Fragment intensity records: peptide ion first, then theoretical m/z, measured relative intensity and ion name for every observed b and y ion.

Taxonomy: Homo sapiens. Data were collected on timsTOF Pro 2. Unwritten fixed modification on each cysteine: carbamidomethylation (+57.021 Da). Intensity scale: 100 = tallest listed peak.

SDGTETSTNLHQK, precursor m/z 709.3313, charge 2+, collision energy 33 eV
361.135	100	b4
412.230	85	y3
490.178	75	b5
591.226	97	b6
639.357	78	y5
740.405	81	y6
827.437	74	y7
893.348	93	b9
928.485	70	y8
1057.527	39	y9
1158.575	33	y10

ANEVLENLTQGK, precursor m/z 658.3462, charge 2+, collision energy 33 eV
315.130	44	b3
332.193	15	y3
414.198	91	b4
433.241	88	y4
527.282	38	b5
546.325	29	y5
656.325	29	b6
660.367	65	y6
789.410	71	y7
883.452	16	b8
902.494	100	y8
984.500	14	b9
1001.563	80	y9
1130.605	7	y10

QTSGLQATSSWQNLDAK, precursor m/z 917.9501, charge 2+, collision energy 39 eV
333.177	100	y3
487.251	90	b5
560.304	12	y5
615.310	36	b6
686.347	60	b7
688.362	57	y6
874.427	48	b9
874.442	40	y7
961.458	13	b10
961.474	76	y8
1048.506	45	y9
1149.553	27	y10
1220.591	60	y11
1348.649	54	y12
1518.755	34	y14
1605.787	43	y15
1617.750	13	b15

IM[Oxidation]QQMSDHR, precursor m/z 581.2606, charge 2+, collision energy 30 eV
312.178	11	y2
389.185	31	b3
514.237	100	y4
645.277	45	y5
648.284	67	b5
773.336	38	y6
901.394	77	y7